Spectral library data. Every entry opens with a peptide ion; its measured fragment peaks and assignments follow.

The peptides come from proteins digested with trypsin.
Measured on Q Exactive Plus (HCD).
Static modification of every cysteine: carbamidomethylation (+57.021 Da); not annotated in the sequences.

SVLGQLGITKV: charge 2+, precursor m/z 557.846
84.045 <65> (imm. Q-NH3)
84.081 <140> (imm. K-NH3)
86.097 <999> (imm. L/I)
87.055 <35>
88.039 <17>
97.661 <41>
97.668 <13>
101.071 <75> (imm. Q)
102.055 <63>
110.071 <59>
114.091 <15>
115.086 <36>
116.070 <13>
120.080 <249>
129.065 <17>
129.092 <13>
129.102 <277>
130.065 <13>
130.086 <67>
136.075 <152>
141.065 <16>
141.102 <18>
143.117 <57> (internal LG-CO)
147.112 <85>
157.133 <36>
159.078 <25>
159.091 <26>
159.112 <497> (a2)
169.097 <14> (b2-H2O)
169.133 <19>
171.112 <57> (internal LG)
171.148 <14>
173.128 <35>
175.118 <45>
183.112 <14>
183.149 <21>
185.128 <24>
185.164 <77> (internal VL-CO)
186.087 <18> (internal GQ)
187.071 <19>
187.107 <265> (b2)
187.142 <33> (internal IT-CO)
197.128 <32> (internal IT-H2O)
199.179 <26>
200.139 <12>
201.123 <47>
204.134 <15>
207.112 <18>
212.139 <16> (internal TK-H2O)
213.159 <33> (internal VL)
215.138 <34> (internal IT)
218.149 <15>
227.175 <20>
229.117 <17>
230.148 <93> (internal TK)
233.164 <24>
237.123 <13>
242.149 <33> (internal QL)
243.133 <14>
246.155 <12>
246.179 <65> (y2)
258.144 <14>
260.196 <18>
272.161 <16> (internal GIT)
284.170 <18>
284.197 <13> (internal LGI)
286.139 <22>
299.170 <78> (internal LGQ)
300.189 <16> (b3)
308.166 <27>
313.186 <13>
314.134 <19>
339.164 <13>
339.202 <13> (b4-H2O)
347.227 <57> (y3)
356.191 <20> (internal GQLG)
367.229 <26>
385.243 <16> (internal LGIT)
412.255 <13> (internal LGQL)
441.282 <25>
452.248 <16>
469.274 <25>
473.283 <18>
496.281 <15>
517.334 <68> (y5)
565.333 <15>
570.322 <15>
582.360 <19>
586.359 <16>
630.419 <40> (y6)
673.396 <50>
674.386 <15>
683.390 <15>
741.445 <18> (y7-NH3)
758.470 <15> (y7)
797.486 <14> (y8-H2O)
801.452 <24>
815.494 <128> (y8)
904.479 <23>
928.578 <130> (y9)
Probability correct: 0.99